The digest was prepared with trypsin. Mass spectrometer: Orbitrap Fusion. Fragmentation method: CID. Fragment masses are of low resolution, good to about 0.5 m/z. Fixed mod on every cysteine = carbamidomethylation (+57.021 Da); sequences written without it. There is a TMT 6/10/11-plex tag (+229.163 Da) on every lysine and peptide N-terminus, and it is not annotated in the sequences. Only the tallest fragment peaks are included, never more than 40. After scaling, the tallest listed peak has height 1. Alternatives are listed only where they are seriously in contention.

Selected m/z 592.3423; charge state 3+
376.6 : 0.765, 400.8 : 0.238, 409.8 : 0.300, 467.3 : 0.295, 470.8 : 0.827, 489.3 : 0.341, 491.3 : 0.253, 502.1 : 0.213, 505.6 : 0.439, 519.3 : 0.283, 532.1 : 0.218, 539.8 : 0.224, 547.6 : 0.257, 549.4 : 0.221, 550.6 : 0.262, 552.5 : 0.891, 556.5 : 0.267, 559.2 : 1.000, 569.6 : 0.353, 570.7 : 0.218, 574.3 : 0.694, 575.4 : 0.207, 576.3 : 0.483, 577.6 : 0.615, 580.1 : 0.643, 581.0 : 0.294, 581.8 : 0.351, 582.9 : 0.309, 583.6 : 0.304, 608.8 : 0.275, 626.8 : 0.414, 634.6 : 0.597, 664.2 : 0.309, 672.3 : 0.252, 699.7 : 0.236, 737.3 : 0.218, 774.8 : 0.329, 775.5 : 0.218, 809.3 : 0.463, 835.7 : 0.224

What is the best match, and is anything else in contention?
HTMVIEYIGTIIR [95%]

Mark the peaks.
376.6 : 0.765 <?>, 400.8 : 0.238 <?>, 409.8 : 0.300 <?>, 467.3 : 0.295 <?>, 470.8 : 0.827 <b6^2>, 489.3 : 0.341 <?>, 491.3 : 0.253 <?>, 502.1 : 0.213 <y4>, 505.6 : 0.439 <?>, 519.3 : 0.283 <?>, 532.1 : 0.218 <?>, 539.8 : 0.224 <y9^2>, 547.6 : 0.257 <?>, 549.4 : 0.221 <?>, 550.6 : 0.262 <?>, 552.5 : 0.891 <b7^2>, 556.5 : 0.267 <?>, 559.2 : 1.000 <y5>, 569.6 : 0.353 <?>, 570.7 : 0.218 <?>, 574.3 : 0.694 <?>, 575.4 : 0.207 <?>, 576.3 : 0.483 <?>, 577.6 : 0.615 <?>, 580.1 : 0.643 <?>, 581.0 : 0.294 <?>, 581.8 : 0.351 <?>, 582.9 : 0.309 <?>, 583.6 : 0.304 <?>, 608.8 : 0.275 <b8^2>, 626.8 : 0.414 <?>, 634.6 : 0.597 <?>, 664.2 : 0.309 <?>, 672.3 : 0.252 <y6>, 699.7 : 0.236 <?>, 737.3 : 0.218 <?>, 774.8 : 0.329 <?>, 775.5 : 0.218 <?>, 809.3 : 0.463 <?>, 835.7 : 0.224 <y7>